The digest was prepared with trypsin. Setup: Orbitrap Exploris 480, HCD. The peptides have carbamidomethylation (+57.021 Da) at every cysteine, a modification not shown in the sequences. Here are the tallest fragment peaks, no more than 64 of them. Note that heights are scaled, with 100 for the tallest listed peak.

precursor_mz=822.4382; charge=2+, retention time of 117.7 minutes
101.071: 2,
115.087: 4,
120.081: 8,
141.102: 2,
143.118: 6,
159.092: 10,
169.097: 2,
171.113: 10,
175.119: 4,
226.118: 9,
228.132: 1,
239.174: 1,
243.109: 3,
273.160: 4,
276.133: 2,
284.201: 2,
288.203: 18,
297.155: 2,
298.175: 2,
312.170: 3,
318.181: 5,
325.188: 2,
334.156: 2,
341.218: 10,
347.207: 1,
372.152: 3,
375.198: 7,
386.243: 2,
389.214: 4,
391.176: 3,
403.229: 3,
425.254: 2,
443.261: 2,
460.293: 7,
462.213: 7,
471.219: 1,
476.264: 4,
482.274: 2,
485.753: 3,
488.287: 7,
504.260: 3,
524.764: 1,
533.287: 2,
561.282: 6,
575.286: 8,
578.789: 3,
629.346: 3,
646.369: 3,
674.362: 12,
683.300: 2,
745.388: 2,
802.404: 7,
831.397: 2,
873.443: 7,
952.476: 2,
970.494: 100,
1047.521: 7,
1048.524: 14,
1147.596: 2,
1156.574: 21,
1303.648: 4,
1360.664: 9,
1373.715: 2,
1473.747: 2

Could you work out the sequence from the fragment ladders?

Converting the precursor at m/z 822.4382 (2+) to neutral mass gives 1642.862 Da.

y ions read from the C-terminal end; the starting point is water plus a proton (19.018):
y1 175.119: +156.101 = R
y2 288.203: +113.084 = L/I
y3 403.229: +115.026 = D
y ion 745.388: +342.159 = a gap, not read here
y ion 802.404: +57.016 = G
y ion 873.443: +71.039 = A
y ion 970.494: +97.051 = P
y ion 1156.574: +186.080 = W
y ion 1303.648: +147.074 = F
y ion 1360.664: +57.016 = G
y ion 1473.747: +113.083 = L/I
Taking the last y ion from MH+ leaves 170.12 = a gap consistent with A + V, or G + L/I

The b-ion series, read from the N-terminus, with a start of 1.007 (one proton):
b2 171.113: +170.106 = a gap consistent with A + V, or G + L/I
b4 341.218: +170.105 = a gap consistent with A + V, or G + L/I
b5 488.287: +147.069 = F
b6 674.362: +186.075 = W

Putting the steps together: {170.106}LGFWPAG{342.159}DLR. This is not a full sequence. L stands for leucine or isoleucine, which have the same mass.

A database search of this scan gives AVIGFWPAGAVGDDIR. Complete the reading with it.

170.106 Da is AV, whose residues add up to 170.106.
342.159 Da is AVGD, whose residues add up to 342.154.
Its calculated mass is 1642.847 Da, and the precursor gives 1642.862.

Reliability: 90%
Peak labels:
| m/z | ion |
|---|---|
| 120.081 | Imm-F |
| 141.102 | internal-PA-CO |
| 143.118 | a2+ |
| 159.092 | Imm-W |
| 169.097 | internal-PA |
| 171.113 | b2+ |
| 175.119 | y1+ |
| 226.118 | internal-PAG |
| 228.132 | internal-GAV |
| 288.203 | y2+ |
| 297.155 | internal-PAGA |
| 318.181 | internal-IGF |
| 334.156 | internal-FW |
| 341.218 | b4+ |
| 391.176 | internal-GFW |
| 403.229 | y3+ |
| 460.293 | a5+ |
| 485.753 | y10++ |
| 488.287 | b5+ |
| 504.260 | internal-IGFW |
| 578.789 | y11++ |
| 646.369 | a6+ |
| 674.362 | b6+ |
| 745.388 | y7+ |
| 802.404 | y8+ |
| 873.443 | y9+ |
| 952.476 | y10-H2O+ |
| 970.494 | y10+ |
| 1156.574 | y11+ |
| 1303.648 | y12+ |
| 1360.664 | y13+ |
| 1473.747 | y14+ |